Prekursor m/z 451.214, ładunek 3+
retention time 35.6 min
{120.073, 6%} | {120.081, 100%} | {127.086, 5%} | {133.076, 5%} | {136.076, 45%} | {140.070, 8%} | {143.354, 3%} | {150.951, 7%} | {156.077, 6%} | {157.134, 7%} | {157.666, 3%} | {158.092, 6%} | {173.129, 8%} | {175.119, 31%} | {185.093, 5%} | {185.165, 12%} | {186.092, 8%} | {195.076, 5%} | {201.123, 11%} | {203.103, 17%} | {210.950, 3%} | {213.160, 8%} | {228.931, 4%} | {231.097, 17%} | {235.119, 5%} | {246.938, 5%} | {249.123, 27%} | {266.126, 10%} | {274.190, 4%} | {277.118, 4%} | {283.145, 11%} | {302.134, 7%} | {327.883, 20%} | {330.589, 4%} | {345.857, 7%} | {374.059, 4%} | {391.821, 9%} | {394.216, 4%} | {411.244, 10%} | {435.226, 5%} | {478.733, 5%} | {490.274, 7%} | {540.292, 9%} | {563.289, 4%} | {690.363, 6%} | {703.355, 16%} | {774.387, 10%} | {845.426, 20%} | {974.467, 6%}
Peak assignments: immonium F at 120.081, immonium Y at 136.076, y1 at 175.119, a2 at 249.123, y7 at 845.426, int. ET-CO at 203.103, int. ET at 231.097, y5 at 703.355, y3 at 411.244, y6 at 774.387, y4 at 540.292, int. TEA at 302.134, y1-NH3 at 158.092, y8 at 974.467, y8-H2O++ at 478.733, b2 at 277.118, y3-NH3 at 394.216, y2 at 274.190
Peptide call: FETEAAYEHVR
Certainty: 0.99
Close rivals: n/a
Modifications: none
Elemental formula: C60H86N16O20
Theoretical neutral mass: 1350.6204 Da
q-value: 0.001
Source protein: Carbamoyl phosphate synthase arginine-specific large chain (PTSG_03067, F2U457)
Location: 2099-2109
Species: Salpingoeca rosetta
Stretches of unproven order: F1-E2

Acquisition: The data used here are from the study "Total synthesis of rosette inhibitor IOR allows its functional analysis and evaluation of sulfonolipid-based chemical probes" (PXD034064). Digestion enzyme: trypsin.